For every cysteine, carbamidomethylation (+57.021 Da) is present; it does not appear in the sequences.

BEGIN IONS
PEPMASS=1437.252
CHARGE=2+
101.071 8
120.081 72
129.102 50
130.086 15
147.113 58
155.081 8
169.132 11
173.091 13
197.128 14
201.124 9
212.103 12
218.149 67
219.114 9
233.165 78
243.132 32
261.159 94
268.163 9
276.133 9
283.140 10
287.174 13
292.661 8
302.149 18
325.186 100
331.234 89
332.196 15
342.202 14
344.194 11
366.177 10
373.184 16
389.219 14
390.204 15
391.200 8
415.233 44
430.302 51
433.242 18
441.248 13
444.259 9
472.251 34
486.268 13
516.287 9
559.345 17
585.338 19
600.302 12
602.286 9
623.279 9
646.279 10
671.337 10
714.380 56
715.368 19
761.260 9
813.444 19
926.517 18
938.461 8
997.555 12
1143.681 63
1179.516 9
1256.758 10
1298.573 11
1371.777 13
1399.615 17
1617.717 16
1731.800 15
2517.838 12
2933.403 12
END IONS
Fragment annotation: y1 +K = 147.113 | y2 +A = 218.149 | y3 +L = 331.234 | y4 +V = 430.302 | y5 +E = 559.345 | y10 = 1143.681 | y11 +I = 1256.758 | y12 +D = 1371.777 | b2 +LF = 261.159 | b3 +A = 332.196 | b4 +T = 433.242 | y1-H2O = 129.102 | y1-NH3 = 130.086 | y2-NH3 = 201.124 | b4-H2O = 415.233 | b5-H2O = 486.268 | b8-H2O = 715.368 | a2 = 233.165 | internal AT-H2O = 155.081 | internal PV-CO = 169.132 | internal AT = 173.091 | internal PV = 197.128 | internal FA = 219.114 | internal LE = 243.132 | internal QF = 276.133 | internal PVQ = 325.186 | internal LEV = 342.202 | internal HDI = 366.177 | internal FLQ = 389.219 | internal FLE = 390.204 | internal PVQF = 472.251 | internal PVQFL = 585.338 | internal PVQFLE = 714.380 | Imm-Q = 101.071 | Imm-F = 120.081
Putative IDs:
1) LFATAGTADFLQEHDIPVQFLEVLAK (0.90)
Mods: none
Molecular formula: C134H205N31O39
Explained intensity: 77%
Bond coverage: 11 of 25
Observed mass: 2872.489 Da

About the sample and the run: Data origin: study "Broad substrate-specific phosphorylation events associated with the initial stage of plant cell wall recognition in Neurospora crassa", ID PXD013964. Sample origin: Neurospora crassa. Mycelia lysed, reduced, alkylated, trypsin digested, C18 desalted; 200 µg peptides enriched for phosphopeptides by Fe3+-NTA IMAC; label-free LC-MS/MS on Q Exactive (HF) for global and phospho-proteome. Conditions of this sample: strain: FGSC 2489; genotype: wild type; medium: Vogel's salts, pre-grown on 2% sucrose; treatment: glucomannodextrins; dose: 2 mM; time: 2 minute. Peptides were generated by digestion with trypsin.